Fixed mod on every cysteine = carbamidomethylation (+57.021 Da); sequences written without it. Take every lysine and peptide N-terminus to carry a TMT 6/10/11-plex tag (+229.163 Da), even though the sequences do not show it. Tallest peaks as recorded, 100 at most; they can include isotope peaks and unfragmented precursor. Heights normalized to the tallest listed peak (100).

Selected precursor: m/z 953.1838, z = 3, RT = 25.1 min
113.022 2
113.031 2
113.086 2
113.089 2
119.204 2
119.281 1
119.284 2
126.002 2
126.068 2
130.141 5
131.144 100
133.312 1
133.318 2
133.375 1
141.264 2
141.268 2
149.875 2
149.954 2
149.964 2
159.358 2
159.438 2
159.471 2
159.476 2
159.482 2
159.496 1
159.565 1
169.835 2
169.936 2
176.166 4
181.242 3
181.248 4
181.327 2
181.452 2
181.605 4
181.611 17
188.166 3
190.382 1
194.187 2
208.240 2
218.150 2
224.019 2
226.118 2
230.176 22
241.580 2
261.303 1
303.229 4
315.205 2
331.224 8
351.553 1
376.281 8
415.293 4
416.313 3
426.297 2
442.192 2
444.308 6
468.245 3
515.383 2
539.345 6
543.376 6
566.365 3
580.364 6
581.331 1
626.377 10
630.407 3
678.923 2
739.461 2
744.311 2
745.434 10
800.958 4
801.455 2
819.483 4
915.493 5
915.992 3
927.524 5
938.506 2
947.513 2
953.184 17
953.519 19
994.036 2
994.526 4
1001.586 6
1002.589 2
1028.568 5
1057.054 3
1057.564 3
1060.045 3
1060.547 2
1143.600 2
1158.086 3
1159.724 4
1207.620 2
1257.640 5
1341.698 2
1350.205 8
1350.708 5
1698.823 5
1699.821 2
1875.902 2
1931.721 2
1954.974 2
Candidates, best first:
  TIVSDGKPQTDNDTGMISYK - 99%
Molecular formula: C115[13C]12H208N27[15N]3O41S; Mass error: +5.2 ppm; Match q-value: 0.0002
Fragment annotation: reporter = 130.141 | reporter = 131.144 | a1 = 303.229 | b1 = 331.224 | y1 = 376.281 | GK internal = 415.293 | a2 = 416.313 | b2-H2O = 426.297 | b2 = 444.308 | a3 = 515.383 | y2 = 539.345 | b3 = 543.376 | b7^2 = 580.364 | y3 = 626.377 | b4 = 630.407 | y4 = 739.461 | b5 = 745.434 | b11^2 = 800.958 | b11^2 13C = 801.455 | b13^2 = 915.493 | b13^2 13C = 915.992 | y6 = 927.524 | precursor-NH3^3 = 947.513 | precursor^3 = 953.184 | precursor^3 13C = 953.519 | b15^2 = 994.526 | y7 = 1028.568 | y15^2 = 1057.054 | y15^2 13C = 1057.564 | b16^2 = 1060.045 | b16^2 13C = 1060.547 | y8 = 1143.600 | y17^2 = 1158.086 | b7 = 1159.724 | y18^2 = 1207.620 | y9 = 1257.640 | y13 = 1698.823 | y13 13C = 1699.821

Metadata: Sample source (organism): Escherichia coli. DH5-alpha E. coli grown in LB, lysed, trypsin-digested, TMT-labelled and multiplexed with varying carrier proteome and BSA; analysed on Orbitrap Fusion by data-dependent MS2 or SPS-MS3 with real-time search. The sample: strain: DH5-alpha; material: cell lysate digest; medium: LB broth. The protease used was trypsin. Instrument used: Orbitrap Fusion. Fragmentation used: HCD.